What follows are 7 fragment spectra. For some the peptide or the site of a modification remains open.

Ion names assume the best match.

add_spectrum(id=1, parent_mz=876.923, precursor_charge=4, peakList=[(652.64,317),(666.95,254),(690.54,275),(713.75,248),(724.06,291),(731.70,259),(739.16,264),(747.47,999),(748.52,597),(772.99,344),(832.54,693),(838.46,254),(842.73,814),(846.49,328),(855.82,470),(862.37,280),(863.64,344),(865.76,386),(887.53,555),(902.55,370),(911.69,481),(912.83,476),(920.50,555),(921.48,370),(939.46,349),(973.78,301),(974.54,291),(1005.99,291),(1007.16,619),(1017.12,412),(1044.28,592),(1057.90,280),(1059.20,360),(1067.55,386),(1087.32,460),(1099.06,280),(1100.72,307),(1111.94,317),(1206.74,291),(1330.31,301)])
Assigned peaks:
m/z 690.54: y6
m/z 747.47: y7
m/z 846.49: y8
m/z 842.73: y17++
m/z 1087.32: y22++
m/z 666.95: b13++
m/z 731.70: b14++
m/z 832.54: b16++
m/z 911.69: b18++
m/z 1330.31: b27++
m/z 862.37: y18-H2O++ or y18-NH3++
m/z 748.52: y7 iso1
Candidate sequences:
1. TAGHPEYGYADGIETTTGPLGQGVTNAVGMAIAER - toss-up

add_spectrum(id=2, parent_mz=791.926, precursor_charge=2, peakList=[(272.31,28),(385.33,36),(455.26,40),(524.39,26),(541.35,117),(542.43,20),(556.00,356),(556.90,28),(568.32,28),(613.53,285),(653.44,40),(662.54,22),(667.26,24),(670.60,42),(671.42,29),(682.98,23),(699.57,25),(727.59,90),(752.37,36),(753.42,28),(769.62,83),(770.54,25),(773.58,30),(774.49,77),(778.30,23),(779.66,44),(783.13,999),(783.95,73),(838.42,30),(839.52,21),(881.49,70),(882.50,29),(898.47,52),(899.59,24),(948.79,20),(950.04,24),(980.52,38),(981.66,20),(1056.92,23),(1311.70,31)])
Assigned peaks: none made
Candidate sequences: none found

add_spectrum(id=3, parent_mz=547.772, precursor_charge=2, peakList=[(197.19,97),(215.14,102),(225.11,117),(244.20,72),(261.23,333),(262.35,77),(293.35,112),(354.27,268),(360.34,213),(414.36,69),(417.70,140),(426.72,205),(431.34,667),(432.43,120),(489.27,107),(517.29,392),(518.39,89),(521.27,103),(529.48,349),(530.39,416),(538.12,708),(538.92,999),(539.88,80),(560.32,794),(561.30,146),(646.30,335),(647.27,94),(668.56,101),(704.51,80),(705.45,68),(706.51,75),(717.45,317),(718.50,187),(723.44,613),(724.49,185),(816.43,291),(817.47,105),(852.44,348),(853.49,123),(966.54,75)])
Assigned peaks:
m/z 261.23: y2
m/z 360.34: y3
m/z 431.34: y4
m/z 560.32: y5
m/z 723.44: y6
m/z 852.44: y7
m/z 426.72: y7++
m/z 244.20: y2-NH3
m/z 414.36: y4-NH3
m/z 706.51: y6-NH3
m/z 225.11: b2-H2O
m/z 354.27: b3-H2O
m/z 517.29: b4-H2O
m/z 646.30: b5-H2O
m/z 717.45: b6-H2O
m/z 816.43: b7-H2O
m/z 215.14: a2
m/z 538.92: p-H2O++
m/z 432.43: y4 iso1
m/z 518.39: b4-H2O iso1
m/z 561.30: y5 iso1
m/z 647.27: b5-H2O iso1
m/z 718.50: b6-H2O iso1
m/z 724.49: y6 iso1
m/z 817.47: b7-H2O iso1
m/z 853.49: y7 iso1
Candidate sequences:
1. EIEYEAVNK - near certain

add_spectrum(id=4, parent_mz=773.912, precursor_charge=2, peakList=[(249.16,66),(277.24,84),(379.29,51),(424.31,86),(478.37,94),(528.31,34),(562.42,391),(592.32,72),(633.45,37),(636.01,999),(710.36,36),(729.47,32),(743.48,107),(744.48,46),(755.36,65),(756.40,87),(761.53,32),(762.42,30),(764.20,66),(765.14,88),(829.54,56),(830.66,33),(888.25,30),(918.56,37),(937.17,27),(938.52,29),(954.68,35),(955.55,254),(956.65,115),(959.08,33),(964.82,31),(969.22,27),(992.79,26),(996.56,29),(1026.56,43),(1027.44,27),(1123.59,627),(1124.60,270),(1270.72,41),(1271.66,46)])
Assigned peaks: none made
Candidate sequences: unknown

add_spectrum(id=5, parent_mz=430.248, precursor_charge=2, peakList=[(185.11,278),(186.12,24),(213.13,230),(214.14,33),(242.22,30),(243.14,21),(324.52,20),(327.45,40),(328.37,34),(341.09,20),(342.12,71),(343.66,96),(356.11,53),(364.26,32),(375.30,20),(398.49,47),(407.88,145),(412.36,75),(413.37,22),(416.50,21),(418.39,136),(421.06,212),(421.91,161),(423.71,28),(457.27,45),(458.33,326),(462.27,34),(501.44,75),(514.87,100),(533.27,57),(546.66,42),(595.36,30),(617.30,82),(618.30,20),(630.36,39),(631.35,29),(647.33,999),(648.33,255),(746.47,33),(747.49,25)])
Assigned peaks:
m/z 375.30: y3
m/z 462.27: y4
m/z 533.27: y5
m/z 647.33: y6
m/z 746.47: y7
m/z 213.13: b2
m/z 630.36: y6-NH3
m/z 185.11: a2
m/z 457.27: a5
m/z 421.06: p-H2O++
m/z 648.33: y6 iso1
Candidate sequences:
1. LVNASLDK - very likely

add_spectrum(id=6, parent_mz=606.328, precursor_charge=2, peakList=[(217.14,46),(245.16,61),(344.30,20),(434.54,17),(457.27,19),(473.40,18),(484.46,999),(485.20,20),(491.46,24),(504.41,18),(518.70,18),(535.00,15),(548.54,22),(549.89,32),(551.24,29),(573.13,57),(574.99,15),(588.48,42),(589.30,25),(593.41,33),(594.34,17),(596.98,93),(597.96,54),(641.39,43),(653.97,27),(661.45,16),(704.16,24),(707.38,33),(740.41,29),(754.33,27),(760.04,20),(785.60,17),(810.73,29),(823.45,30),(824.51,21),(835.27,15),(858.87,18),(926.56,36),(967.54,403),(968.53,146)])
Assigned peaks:
m/z 551.24: y5
m/z 707.38: y7
m/z 967.54: y9
m/z 484.46: y9++
m/z 549.89: y10++
m/z 245.16: b2
m/z 217.14: a2
m/z 596.98: p-H2O++
m/z 968.53: y9 iso1
Candidate sequences:
1. IMPYVGLGYAK - long shot

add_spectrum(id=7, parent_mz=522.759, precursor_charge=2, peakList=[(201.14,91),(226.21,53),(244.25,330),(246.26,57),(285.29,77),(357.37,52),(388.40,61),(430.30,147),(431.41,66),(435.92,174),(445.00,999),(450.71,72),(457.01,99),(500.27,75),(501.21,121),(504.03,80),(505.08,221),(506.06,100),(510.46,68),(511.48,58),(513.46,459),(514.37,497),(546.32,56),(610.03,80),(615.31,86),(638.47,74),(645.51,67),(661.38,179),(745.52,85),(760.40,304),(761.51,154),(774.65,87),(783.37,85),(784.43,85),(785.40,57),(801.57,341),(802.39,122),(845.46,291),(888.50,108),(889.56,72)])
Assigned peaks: none made
Candidate sequences: unassigned

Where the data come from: Organisms in this study: Bathymodiolus thermophilus and Bathymodiolus azoricus. Conditions of this sample: material: gill tissue. Protein digestion was performed with trypsin. Fragment m/z values are accurate only to about 0.5.